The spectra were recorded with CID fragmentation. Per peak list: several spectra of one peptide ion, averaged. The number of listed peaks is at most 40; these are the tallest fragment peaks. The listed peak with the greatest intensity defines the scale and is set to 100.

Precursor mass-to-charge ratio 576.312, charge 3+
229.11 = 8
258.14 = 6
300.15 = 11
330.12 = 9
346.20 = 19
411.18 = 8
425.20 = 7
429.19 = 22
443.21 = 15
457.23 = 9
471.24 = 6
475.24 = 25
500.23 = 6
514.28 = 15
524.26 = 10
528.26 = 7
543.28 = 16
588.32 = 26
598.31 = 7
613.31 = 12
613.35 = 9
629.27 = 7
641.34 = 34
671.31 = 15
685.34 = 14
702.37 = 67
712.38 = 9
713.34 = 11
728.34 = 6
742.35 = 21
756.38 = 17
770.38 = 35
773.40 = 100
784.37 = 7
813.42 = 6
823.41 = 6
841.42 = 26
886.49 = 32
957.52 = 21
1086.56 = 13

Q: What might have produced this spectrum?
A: VEAELVEALANLEAQK [high, 99%]

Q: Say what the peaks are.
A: y7 (773.40); y6 (702.37); b7 (770.38); b6 (641.34); y8 (886.49); b8 (841.42); y5 (588.32); y4 (475.24); b4 (429.19); y9 (957.52); y3 (346.20); y7-NH3 (756.38); y15 3+ (543.28); int(EAEL) (443.21); y6-NH3 (685.34); y10 (1086.56); b3 (300.15); b5-H2O (524.26); int(EAE) (330.12); y4-H2O (457.23); a6 (613.35); b2 (229.11); b4-H2O (411.18); int(ELVE) (471.24); a8 (813.42); b8-H2O (823.41); y2-NH3 (258.14)